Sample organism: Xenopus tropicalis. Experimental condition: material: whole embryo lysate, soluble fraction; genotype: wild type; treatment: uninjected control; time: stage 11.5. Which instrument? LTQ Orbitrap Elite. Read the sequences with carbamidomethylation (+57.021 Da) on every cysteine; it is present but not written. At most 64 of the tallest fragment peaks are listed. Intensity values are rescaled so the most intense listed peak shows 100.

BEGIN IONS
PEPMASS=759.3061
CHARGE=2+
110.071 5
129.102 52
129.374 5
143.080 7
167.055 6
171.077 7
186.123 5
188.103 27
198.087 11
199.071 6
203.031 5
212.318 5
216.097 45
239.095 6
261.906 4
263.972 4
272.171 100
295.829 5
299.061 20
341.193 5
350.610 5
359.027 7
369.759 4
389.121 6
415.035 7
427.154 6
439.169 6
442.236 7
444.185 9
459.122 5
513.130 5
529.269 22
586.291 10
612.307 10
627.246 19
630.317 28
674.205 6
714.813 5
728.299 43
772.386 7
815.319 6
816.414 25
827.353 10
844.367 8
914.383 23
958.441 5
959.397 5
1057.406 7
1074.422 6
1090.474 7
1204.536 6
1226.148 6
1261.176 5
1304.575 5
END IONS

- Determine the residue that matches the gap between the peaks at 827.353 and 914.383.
  The gap is 87.030, which matches serine (S), residue mass 87.032.

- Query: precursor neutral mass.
  1516.598 Da, the result of (m/z minus 1.00728) times 2.

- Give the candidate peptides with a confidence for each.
  NTNNCSVTSTS[Phospho]PR
Probability: 0.99

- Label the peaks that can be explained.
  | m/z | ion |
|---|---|
| 188.10 | a2+ |
| 198.09 | b2-H2O+ |
| 199.07 | b2-NH3+ |
| 216.10 | b2+ |
| 272.17 | y2+ |
| 341.19 | y3-H3PO4+ |
| 389.12 | internal NNC |
| 427.15 | b4-NH3+ |
| 439.17 | y3+ |
| 442.24 | y4-H3PO4+ |
| 444.19 | b4+ |
| 529.27 | y5-H3PO4+ |
| 627.25 | y5+ |
| 630.32 | y6-H3PO4+ |
| 674.21 | b6-NH3+ |
| 728.30 | y6+ |
| 816.41 | y8-H3PO4+ |
| 827.35 | y7+ |
| 914.38 | y8+ |
| 1057.41 | y9-NH3+ |
| 1074.42 | y9+ |
| 1090.47 | y10-H3PO4+ |
| 1204.54 | y11-H3PO4+ |

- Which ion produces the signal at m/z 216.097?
  The peak at m/z 216.097 is b2+: the first 2 residues (NT), charge 1+.

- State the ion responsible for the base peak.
  The ion at m/z 272.171 is y2+, corresponding to the last 2 residues (PR), charge 1+.

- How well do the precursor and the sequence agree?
  m/z (calc) = 759.3061; error = -0.1 ppm.